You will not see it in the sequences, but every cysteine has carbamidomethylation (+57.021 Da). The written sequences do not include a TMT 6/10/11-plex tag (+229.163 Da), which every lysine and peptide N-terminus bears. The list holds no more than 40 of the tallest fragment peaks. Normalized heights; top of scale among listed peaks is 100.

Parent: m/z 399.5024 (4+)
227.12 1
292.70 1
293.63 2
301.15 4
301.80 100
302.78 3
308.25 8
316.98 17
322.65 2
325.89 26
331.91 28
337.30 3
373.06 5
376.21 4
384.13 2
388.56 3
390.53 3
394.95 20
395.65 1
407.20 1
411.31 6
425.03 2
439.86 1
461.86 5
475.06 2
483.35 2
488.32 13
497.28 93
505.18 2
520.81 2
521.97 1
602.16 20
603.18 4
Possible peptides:
- KPHTAPEK - very strong, 98%
Modified residues: only the fixed ones
Intensity explained: 77%
Bonds covered: 5 of 7
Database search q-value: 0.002
Protein: Ankyrin-2 (Ank2, Q8C8R3)
Position in protein: 1620-1627
Observed mass: 1593.980 Da
Peaks accounted for:
m/z 301.80: y3++
m/z 497.28: b5++
m/z 331.91: b5+++
m/z 394.95: precursor-H2O++++
m/z 602.16: y3+
m/z 488.32: b5-H2O++ or y2-NH3+
m/z 411.31: b3++
m/z 461.86: b4++
m/z 376.21: y1+
m/z 603.18: y3+ isotope
m/z 337.30: y4++
m/z 505.18: y2+

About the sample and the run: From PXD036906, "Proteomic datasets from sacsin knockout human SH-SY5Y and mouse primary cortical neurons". The sample was taken from Mus musculus. Peptides were generated by digestion with trypsin. The peptide ions were fragmented by CID. The fragment scans are low resolution (about ±0.5 m/z).